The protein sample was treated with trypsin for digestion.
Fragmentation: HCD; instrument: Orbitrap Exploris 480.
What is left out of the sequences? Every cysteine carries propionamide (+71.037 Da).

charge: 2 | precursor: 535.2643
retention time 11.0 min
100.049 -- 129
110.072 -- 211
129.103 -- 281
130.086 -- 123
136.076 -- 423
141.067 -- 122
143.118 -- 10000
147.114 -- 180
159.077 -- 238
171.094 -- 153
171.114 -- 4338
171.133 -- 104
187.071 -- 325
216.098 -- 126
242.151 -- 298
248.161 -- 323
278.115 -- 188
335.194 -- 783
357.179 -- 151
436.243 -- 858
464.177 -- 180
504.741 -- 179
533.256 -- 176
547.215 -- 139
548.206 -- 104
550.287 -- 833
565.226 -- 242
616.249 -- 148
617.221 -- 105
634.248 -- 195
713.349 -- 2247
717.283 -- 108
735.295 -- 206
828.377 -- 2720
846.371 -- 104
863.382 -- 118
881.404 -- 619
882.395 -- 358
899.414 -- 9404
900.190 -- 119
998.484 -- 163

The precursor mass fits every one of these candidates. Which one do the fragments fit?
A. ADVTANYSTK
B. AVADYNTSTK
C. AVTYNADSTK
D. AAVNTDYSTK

AVADYNTSTK, labeled B. Ion types: b and y; matched: 5 for A, 12 for B, 6 for C and 6 for D.

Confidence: 0.99
Fragment ions:
- 147.114: y1
- 248.161: y2
- 335.194: y3
- 436.243: y4
- 550.287: y5
- 713.349: y6
- 828.377: y7
- 899.414: y8
- 998.484: y9
- 171.114: b2
- 242.151: b3
- 357.179: b4
- 129.103: y1-H2O
- 130.086: y1-NH3
- 533.256: y5-NH3
- 881.404: y8-H2O
- 882.395: y8-NH3
- 143.118: a2
- 159.077: internal-AD-CO
- 187.071: internal-AD
- 216.098: internal-NT
- 278.115: internal-YN
- 464.177: internal-ADYN
- 136.076: imm Y